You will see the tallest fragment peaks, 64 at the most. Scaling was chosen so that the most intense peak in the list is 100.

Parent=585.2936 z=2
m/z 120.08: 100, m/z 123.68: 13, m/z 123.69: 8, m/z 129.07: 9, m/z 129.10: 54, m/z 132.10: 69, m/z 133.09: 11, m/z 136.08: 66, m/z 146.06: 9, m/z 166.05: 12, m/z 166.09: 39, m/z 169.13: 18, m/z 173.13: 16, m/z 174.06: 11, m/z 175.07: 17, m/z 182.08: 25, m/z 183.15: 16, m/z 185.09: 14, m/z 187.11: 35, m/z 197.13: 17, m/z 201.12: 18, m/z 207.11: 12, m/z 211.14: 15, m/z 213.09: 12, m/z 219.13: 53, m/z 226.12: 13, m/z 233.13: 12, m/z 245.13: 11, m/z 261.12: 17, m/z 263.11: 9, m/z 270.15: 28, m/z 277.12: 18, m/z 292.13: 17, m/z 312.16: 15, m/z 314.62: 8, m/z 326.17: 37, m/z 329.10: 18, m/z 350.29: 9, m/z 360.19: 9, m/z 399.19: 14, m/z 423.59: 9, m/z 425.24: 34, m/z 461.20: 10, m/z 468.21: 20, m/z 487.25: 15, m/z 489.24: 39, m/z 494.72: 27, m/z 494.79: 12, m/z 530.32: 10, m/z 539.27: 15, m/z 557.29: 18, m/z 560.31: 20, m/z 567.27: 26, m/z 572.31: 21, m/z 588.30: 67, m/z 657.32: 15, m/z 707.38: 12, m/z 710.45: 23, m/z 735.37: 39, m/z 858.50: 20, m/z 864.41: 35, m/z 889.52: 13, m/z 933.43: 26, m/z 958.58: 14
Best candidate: YPVEVFESSL (99%)
Elemental formula: C55H80N10O18 | Calculated mass: 1168.5652 Da | Mass error: +6.4 ppm | Protein: Serine/threonine-protein kinase LMTK2 (LMTK2, Q8IWU2) | Position in protein: 505-514
Fragment assignments:
132.10 → y1
136.08 → immonium Y
201.12 → y2-H2O
219.13 → y2
233.13 → a2
261.12 → b2
326.17 → internal PVE
360.19 → b3
425.24 → internal PVEV
489.24 → b4
560.31 → a5
572.31 → internal PVEVF
588.30 → b5
735.37 → b6
864.41 → b7
933.43 → b8-H2O

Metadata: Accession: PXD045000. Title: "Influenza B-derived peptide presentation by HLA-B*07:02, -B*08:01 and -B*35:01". Species sampled: Homo sapiens. Sample details: strain: C1R.B*35:01; material: B-lymphoblastoid cells; genotype: transfected with HLA-B*35:01; treatment: uninfected; extract: HLA class I peptides immunopurified with W6/32 antibody; fraction: pool 8. The experiment did not involve protease digestion of the sample. Data acquired on Q Exactive.